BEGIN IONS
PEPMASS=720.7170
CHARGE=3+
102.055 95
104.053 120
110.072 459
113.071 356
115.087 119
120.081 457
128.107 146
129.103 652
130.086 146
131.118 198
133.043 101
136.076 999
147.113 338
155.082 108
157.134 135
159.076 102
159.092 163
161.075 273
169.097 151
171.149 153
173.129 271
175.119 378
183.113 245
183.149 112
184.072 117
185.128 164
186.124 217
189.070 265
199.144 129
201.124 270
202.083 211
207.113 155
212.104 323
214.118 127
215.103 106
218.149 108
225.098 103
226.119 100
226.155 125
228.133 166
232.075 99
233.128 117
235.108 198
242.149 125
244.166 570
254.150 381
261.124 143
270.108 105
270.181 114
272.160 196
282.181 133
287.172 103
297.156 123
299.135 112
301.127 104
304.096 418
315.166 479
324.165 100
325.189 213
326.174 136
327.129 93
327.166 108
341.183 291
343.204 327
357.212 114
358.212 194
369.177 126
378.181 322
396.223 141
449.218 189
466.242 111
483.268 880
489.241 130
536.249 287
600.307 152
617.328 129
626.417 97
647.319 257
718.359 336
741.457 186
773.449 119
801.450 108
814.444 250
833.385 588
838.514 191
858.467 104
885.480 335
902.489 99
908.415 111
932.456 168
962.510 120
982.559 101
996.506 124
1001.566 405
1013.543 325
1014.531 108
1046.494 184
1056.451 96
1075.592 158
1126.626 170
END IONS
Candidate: VTAIKIDPYINVDAGTMNPK
Reliability: very high
Mods: none | Calculated mass: 2159.1296 Da | Precursor mass error: -0.2 ppm | Backbone bonds with an ion: 15 of 19 | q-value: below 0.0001 | Protein match: CTP synthase (pyr-7, Q7RZV2) | Taxon: Neurospora crassa | Observed mass: 2159.129 Da
Identified fragments: y(1)+ (147.11), y(2)+ (244.17), y(3)+ (358.21), y(4)+ (489.24), y(6)+ (647.32), y(6)++ (324.17), y(7)+ (718.36), y(8)+ (833.39), y(9)+ (932.46), y(10)+ (1046.49), b(2)+ (201.12), b(3)+ (272.16), b(6)+ (626.42), b(7)+ (741.46), b(8)+ (838.51), b(9)+ (1001.57), y(1)-H2O+ (129.10), y(1)-NH3+ (130.09), y(2)-H2O+ (226.16), y(3)-NH3+ (341.18), b(2)-H2O+ (183.11), b(3)-H2O+ (254.15), a(2)+ (173.13), internal IDP (326.17), internal KID (357.21), M immonium (104.05), Y immonium (136.08)

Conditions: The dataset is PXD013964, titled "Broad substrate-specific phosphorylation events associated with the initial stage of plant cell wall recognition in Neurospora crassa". The sample was obtained from Neurospora crassa. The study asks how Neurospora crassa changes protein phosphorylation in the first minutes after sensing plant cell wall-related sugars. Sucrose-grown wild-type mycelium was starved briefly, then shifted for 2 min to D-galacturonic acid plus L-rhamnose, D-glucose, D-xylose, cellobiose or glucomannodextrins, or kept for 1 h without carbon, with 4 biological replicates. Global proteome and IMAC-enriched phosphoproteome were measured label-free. Conditions of this sample: strain: FGSC 2489; genotype: wild type; medium: Vogel's salts, pre-grown on 2% sucrose; treatment: D-galacturonic acid + L-rhamnose; dose: 1 mM each; time: 2 minute. Proteolysis was carried out with trypsin. Instrument: Q Exactive.